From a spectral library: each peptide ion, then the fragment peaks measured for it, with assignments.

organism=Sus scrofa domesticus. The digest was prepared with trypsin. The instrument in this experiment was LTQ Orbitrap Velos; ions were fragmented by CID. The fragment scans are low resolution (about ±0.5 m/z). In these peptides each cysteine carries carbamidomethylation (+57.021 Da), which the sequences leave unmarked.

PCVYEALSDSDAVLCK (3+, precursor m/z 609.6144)
246.68 : 0.04 / 269.01 : 0.33 / 281.15 : 0.05 / 285.15 : 0.07 / 289.24 : 0.05 y_2-H2O / 299.18 : 0.07 / 307.23 : 0.14 y_2 / 355.16 : 1.00 /
415.13 : 0.07 / 417.40 : 0.05 / 420.33 : 0.27 y_3 / 476.25 : 0.06 / 480.40 : 0.05 / 490.01 : 0.06 / 497.80 : 0.14 y_9(2+) / 509.00 : 0.05 /
518.27 : 0.05 b_9(2+) / 519.40 : 0.16 y_4 / 520.30 : 0.09 / 545.47 : 0.04 y_10-H2O(2+) / 562.08 : 0.05 b_10(2+) / 565.35 : 0.05 / 573.23 : 0.05 / 618.53 : 0.04 /
649.36 : 0.08 b_5 / 654.65 : 0.07 / 695.54 : 0.05 b_13-H2O(2+) / 704.70 : 0.12 b_13(2+) / 705.36 : 0.15 y_6 / 720.30 : 0.33 b_6 / 721.33 : 0.12 b_6 isotope / 792.75 : 0.08 /
807.21 : 0.05 / 833.48 : 0.24 b_7 / 834.61 : 0.09 b_7 isotope / 857.42 : 0.05 / 907.64 : 0.08 y_8 / 976.61 : 0.05 y_9-H2O / 994.51 : 0.09 y_9 / 1308.74 : 0.04 b_12
Reliability: almost certain

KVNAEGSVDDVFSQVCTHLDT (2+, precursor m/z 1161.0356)
542.30 : 0.33 b_5 / 627.28 : 0.29 / 674.44 : 0.22 / 713.48 : 0.25 / 746.44 : 0.52 y_6 / 773.42 : 0.20 / 826.35 : 0.19 / 900.60 : 0.61 b_9 /
901.50 : 0.26 b_9 isotope / 919.27 : 0.24 b_17(2+) / 941.73 : 0.42 / 964.61 : 0.41 / 973.55 : 0.35 y_8 / 987.70 : 0.33 b_18(2+) / 997.47 : 0.20 b_10-H2O / 1015.53 : 0.84 b_10 /
1042.50 : 0.22 y_9-H2O / 1043.92 : 0.25 / 1060.55 : 0.76 y_9 / 1061.38 : 0.33 y_9 isotope / 1088.69 : 0.27 / 1092.91 : 0.29 / 1098.56 : 0.34 / 1101.65 : 1.00 b_20(2+) /
1114.68 : 0.62 b_11 / 1187.58 : 0.21 / 1207.59 : 0.69 y_10 / 1208.64 : 0.20 y_10 isotope / 1244.63 : 0.24 b_12-NH3 / 1261.61 : 0.51 b_12 / 1306.58 : 0.36 y_11 / 1421.69 : 0.62 y_12 /
1422.77 : 0.20 y_12 isotope / 1476.56 : 0.47 b_14 / 1536.77 : 0.67 y_13 / 1537.73 : 0.24 y_13 isotope / 1575.92 : 0.37 b_15 / 1660.30 : 0.22 / 1779.89 : 0.35 y_16 / 1837.07 : 0.19 b_17
Reliability: almost certain

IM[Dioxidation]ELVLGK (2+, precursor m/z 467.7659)
136.07 : 0.16 / 221.15 : 0.10 / 244.26 : 0.10 / 249.22 : 0.91 a_2 / 250.17 : 0.32 / 261.32 : 0.04 / 277.19 : 0.39 b_2 / 278.22 : 0.21 /
345.28 : 0.24 / 346.33 : 0.12 / 398.33 : 0.05 y_4-H2O / 406.35 : 0.17 b_3 / 407.31 : 0.08 / 408.81 : 0.04 / 411.58 : 0.07 / 416.38 : 0.15 y_4 /
417.31 : 0.10 / 418.34 : 0.04 / 432.89 : 0.06 / 434.29 : 0.04 / 519.35 : 0.06 b_4 / 520.25 : 0.06 / 520.94 : 0.09 / 529.42 : 0.21 y_5 /
530.36 : 0.24 / 577.64 : 0.32 / 578.66 : 0.07 / 590.15 : 0.10 / 591.30 : 0.06 / 623.81 : 0.04 / 640.52 : 0.05 y_6-H2O / 641.49 : 0.12 y_6-NH3 /
658.44 : 0.97 y_6 / 659.45 : 1.00 / 660.41 : 0.22 / 672.35 : 0.04 / 692.70 : 0.04 / 804.50 : 0.04 y_7-NH3 / 821.53 : 0.07 y_7 / 822.65 : 0.14
Reliability: highly likely